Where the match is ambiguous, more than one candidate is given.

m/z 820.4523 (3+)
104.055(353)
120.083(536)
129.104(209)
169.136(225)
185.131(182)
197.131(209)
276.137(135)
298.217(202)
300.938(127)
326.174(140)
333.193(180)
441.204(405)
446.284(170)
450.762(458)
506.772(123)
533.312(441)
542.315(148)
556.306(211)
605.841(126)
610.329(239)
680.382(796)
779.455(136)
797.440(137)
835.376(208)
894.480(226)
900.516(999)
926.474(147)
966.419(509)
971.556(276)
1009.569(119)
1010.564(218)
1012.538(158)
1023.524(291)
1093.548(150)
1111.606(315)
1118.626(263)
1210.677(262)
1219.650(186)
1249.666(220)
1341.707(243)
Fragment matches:
104.055  immonium M
120.083  immonium F
129.104  y1-H2O
450.762  y8²⁺
506.772  b9²⁺
556.306  b10²⁺
605.841  b11²⁺
900.516  y8
971.556  y9
1012.538  b9
1111.606  b10
1118.626  y10
1210.677  b11
1249.666  y11
1341.707  b12
Match: LSNYIGHLNVVMFAPEDLSLVK (90%)
Mods: none | Formula: C113H179N27O32S | Monoisotopic mass: 2458.2930 Da | Precursor error: +17.1 ppm | Share of listed intensity explained: 45% | Cleavages seen: 6 of 21 | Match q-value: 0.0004 | Source protein: DNA replication and repair protein RecF (recF, A0A1D2LGQ6) | Position in protein: 104-125 | Protein's organism: Brochothrix thermosphacta | Precursor neutral mass: 2458.335 Da

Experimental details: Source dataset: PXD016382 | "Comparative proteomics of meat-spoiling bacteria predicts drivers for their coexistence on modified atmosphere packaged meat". The sample: material: bacterial cells; medium: meat simulation medium; time: exponential growth phase. Digestion was done with trypsin. These are HCD spectra acquired on Q Exactive HF-X.